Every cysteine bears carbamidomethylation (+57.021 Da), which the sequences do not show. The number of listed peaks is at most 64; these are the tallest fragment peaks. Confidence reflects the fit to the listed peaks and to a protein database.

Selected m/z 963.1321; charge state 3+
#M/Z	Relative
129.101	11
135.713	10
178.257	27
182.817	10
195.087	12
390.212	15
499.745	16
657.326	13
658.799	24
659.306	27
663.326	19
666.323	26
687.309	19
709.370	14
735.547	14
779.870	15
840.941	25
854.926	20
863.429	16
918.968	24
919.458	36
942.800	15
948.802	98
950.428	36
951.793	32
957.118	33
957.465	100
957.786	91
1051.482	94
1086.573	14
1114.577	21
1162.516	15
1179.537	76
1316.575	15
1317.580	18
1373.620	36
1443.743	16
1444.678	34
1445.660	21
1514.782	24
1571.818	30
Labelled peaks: no ion series assigned
Call: no peptide assigned
Observed mass: 2886.374 Da

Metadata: Sample source (organism): Mus musculus. Sample conditions: material: kidney; time: adult; extract: 80S ribosome (monosome) proteins. Digestion protease: trypsin. Fragmentation by HCD; spectra measured on Orbitrap Fusion Lumos.